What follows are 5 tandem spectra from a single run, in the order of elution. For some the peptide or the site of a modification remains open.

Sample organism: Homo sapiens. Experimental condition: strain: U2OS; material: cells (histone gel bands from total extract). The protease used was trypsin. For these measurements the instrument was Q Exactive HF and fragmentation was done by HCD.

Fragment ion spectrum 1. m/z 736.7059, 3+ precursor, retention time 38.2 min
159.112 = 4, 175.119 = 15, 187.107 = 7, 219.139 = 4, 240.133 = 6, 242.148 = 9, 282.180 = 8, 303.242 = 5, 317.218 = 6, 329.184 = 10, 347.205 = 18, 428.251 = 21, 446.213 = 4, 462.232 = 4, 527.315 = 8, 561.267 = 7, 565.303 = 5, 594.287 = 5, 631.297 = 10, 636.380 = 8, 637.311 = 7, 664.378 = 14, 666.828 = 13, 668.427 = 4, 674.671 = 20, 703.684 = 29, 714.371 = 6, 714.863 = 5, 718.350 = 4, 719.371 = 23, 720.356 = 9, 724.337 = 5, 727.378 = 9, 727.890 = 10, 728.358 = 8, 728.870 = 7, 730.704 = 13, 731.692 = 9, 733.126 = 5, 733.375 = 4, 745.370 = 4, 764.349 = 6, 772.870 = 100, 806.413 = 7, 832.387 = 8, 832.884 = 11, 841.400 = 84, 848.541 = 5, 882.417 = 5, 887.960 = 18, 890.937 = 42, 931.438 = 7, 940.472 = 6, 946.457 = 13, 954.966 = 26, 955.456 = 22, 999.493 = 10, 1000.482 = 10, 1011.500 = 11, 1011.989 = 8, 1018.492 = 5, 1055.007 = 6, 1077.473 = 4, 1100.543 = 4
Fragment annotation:
  175.119 y1 +R
  347.205 y3 +AT
  462.232 y4 +D
  719.371 y6 +KE
  446.213 y8 2+ +GD
  1077.473 y10 +GE
  666.828 y12 2+ +RV
  724.337 y13 2+ +D
  772.870 y14 2+ +P
  841.400 y15 2+ +H
  890.937 y16 2+ +V
  954.966 y17 2+ +Q
  1011.500 y18 2+ +L
  674.671 y18 3+
  1055.007 y19 2+ +S
  703.684 y19 3+
  187.107 b2 +VS
  428.251 b4 +LQ
  527.315 b5 +V
  664.378 b6 +H
  745.370 b14 2+
  931.438 b17 2+ +KED
  764.349 y14-NH3 2+
  832.387 y15-H2O 2+
  832.884 y15-NH3 2+
  882.417 y16-NH3 2+
  946.457 y17-NH3 2+
  282.180 b3-H2O
  159.112 a2
  636.380 a6
  730.704 precursor-H2O 3+
  242.148 LQ internal
  329.184 SLQ internal
Suggested sequence: VSLQVHPDRVGEGDKEDATR
Estimated confidence: very high
Also possible: -
PTMs: none
Molecular formula: C91H150N30O34
Theoretical neutral mass: 2207.0931 Da
Source protein: DnaJ homolog subfamily C member 9 (DNAJC9, Q8WXX5)
Measured neutral mass: 2207.096 Da

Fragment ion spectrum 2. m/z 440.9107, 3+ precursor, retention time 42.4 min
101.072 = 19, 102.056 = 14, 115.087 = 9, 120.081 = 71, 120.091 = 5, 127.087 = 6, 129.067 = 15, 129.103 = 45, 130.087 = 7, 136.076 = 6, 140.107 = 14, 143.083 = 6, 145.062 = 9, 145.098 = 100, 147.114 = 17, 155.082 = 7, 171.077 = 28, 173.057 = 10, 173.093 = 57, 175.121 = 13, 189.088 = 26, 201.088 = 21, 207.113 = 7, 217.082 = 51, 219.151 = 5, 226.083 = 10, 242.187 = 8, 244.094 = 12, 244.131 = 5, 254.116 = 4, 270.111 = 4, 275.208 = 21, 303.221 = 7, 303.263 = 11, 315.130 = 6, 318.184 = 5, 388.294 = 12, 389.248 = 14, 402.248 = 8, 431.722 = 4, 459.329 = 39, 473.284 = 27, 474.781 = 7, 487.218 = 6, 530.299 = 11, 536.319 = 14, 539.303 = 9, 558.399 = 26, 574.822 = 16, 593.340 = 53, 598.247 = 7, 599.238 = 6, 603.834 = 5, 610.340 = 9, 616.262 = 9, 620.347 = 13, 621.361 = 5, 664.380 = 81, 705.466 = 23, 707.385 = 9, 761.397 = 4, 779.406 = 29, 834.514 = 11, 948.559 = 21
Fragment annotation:
  147.114 y1 +K
  275.208 y2 +K
  388.294 y3 +L
  459.329 y4 +A
  558.399 y5 +V
  705.466 y6 +F
  834.514 y7 +E
  948.559 y8 +N
  474.781 y8 2+
  539.303 y9 2+ +E
  574.822 y10 2+ +A
  610.340 y11 2+ +A
  173.093 b2 +TA
  244.131 b3 +A
  487.218 b5 +EN
  616.262 b6 +E
  129.103 y1-H2O
  130.087 y1-NH3
  530.299 y9-H2O 2+
  155.082 b2-H2O
  598.247 b6-H2O
  599.238 b6-NH3
  145.098 a2
  115.087 AA-CO internal
  143.083 AA internal
  201.088 AE internal
  226.083 EN-H2O internal
  242.187 LK internal
  244.094 EN internal
  315.130 AEN internal
  318.184 FVA internal
  102.056 imm. E
  120.081 imm. F
Suggested sequence: TAAENEFVALKK
Estimated confidence: very high
Also possible: -
PTMs: none
Molecular formula: C59H97N15O19
Theoretical neutral mass: 1319.7085 Da
Source protein: Keratin, type II cytoskeletal 75 (KRT75, O95678)
Measured neutral mass: 1319.710 Da

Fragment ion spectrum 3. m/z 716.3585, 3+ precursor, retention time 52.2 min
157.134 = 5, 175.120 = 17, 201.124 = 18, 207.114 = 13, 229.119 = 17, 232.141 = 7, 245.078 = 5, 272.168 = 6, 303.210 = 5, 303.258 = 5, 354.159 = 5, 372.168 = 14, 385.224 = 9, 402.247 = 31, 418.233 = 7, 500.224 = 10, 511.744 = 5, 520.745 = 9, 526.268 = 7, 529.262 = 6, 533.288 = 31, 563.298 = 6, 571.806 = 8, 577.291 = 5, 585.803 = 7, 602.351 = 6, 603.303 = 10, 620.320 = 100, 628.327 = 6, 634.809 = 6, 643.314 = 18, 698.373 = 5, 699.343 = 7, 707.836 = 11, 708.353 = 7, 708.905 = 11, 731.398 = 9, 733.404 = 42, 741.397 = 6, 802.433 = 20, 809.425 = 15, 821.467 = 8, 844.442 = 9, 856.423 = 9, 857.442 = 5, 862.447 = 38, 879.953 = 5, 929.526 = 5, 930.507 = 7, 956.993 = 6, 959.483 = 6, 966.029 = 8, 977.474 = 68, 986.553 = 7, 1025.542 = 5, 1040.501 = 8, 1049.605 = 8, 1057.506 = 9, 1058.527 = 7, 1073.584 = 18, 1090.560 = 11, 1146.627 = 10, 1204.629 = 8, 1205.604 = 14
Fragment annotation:
  175.120 y1 +R
  232.141 y2 +G
  402.247 y4 +GL
  533.288 y5 +M
  620.320 y6 +S
  733.404 y7 +L
  862.447 y8 +E
  977.474 y9 +D
  1090.560 y10 +L
  372.168 b3 +AYH
  500.224 b4 +Q
  628.327 b5 +K
  1057.506 b9
  529.262 b9 2+
  585.803 b10 2+ +L
  643.314 b11 2+ +D
  707.836 b12 2+ +E
  385.224 y4-NH3
  844.442 y8-H2O
  354.159 b3-H2O
  520.745 b9-NH3 2+
  577.291 b10-NH3 2+
  207.114 a2
  201.124 LS internal
  229.119 ID internal
  245.078 DE internal
Suggested sequence: AYHQKIDSNLDELSMGLGR
Estimated confidence: very high
Also possible: -
PTMs: none
Molecular formula: C91H147N27O31S
Theoretical neutral mass: 2146.0477 Da
Source protein: Synaptosomal-associated protein 29 (SNAP29, O95721)
Measured neutral mass: 2146.054 Da

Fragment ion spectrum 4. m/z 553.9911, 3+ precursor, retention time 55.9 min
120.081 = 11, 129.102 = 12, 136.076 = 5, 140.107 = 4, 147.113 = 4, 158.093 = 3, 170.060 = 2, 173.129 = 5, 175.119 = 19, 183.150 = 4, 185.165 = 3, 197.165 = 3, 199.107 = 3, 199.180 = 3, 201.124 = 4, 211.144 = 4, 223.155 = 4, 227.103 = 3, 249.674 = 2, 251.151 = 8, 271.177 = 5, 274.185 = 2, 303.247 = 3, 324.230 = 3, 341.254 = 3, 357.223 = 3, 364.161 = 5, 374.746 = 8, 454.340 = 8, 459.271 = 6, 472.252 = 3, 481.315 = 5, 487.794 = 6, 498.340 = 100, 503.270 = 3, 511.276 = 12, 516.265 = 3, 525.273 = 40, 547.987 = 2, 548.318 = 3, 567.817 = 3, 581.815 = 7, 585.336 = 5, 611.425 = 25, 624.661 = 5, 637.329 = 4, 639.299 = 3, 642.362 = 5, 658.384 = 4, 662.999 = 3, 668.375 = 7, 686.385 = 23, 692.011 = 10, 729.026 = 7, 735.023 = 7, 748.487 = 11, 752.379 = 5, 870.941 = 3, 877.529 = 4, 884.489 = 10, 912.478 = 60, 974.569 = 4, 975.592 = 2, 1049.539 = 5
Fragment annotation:
  175.119 y1 +R
  498.340 y4 +PLL
  249.674 y4 2+
  611.425 y5 +L
  748.487 y6 +H
  374.746 y6 2+
  877.529 y7 +E
  487.794 y8 2+ +P
  201.124 b2 +SL
  357.223 b3 +R
  472.252 b4 +D
  585.336 b5 +L
  686.385 b6 +T
  912.478 b8 +PE
  1049.539 b9 +H
  525.273 b9 2+
  581.815 b10 2+ +L
  158.093 y1-NH3
  271.177 y2-NH3
  481.315 y4-NH3
  668.375 b6-H2O
  516.265 b9-H2O 2+
  173.129 a2
  884.489 a8
  547.987 precursor-H2O 3+
  548.318 precursor-NH3 3+
  183.150 LP-CO internal
  199.107 TP internal
  211.144 LP internal
  223.155 HL-CO internal
  227.103 PE internal
  251.151 HL internal
  324.230 LPL internal
  364.161 PEH internal
Suggested sequence: SLRDLTPEHLPLLR
Estimated confidence: very high
Also possible: -
PTMs: none
Molecular formula: C74H126N22O21
Theoretical neutral mass: 1658.9468 Da
Source protein: m7GpppX diphosphatase (DCPS, Q96C86)
Measured neutral mass: 1658.951 Da

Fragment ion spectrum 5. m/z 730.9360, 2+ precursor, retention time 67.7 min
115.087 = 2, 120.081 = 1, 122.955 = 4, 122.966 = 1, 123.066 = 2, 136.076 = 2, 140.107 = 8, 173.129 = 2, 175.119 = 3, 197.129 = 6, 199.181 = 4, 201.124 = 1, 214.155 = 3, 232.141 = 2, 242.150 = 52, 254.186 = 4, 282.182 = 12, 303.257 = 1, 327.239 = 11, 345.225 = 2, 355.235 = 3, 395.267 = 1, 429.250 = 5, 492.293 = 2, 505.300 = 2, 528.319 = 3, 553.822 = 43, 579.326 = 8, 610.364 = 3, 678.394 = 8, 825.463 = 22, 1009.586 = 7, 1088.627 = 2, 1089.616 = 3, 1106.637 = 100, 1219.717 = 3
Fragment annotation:
  1009.586 y8
  505.300 y8 2+
  1106.637 y9 +P
  553.822 y9 2+
  1219.717 y10 +L
  610.364 y10 2+
  242.150 b2 +LQ
  355.235 b3 +L
  825.463 b7
  1089.616 y9-NH3
  214.155 a2
  327.239 a3
  136.076 imm. Y
Suggested sequence: LQLPNMKYVKVK
Estimated confidence: moderate
Also possible: -
Measured neutral mass: 1459.857 Da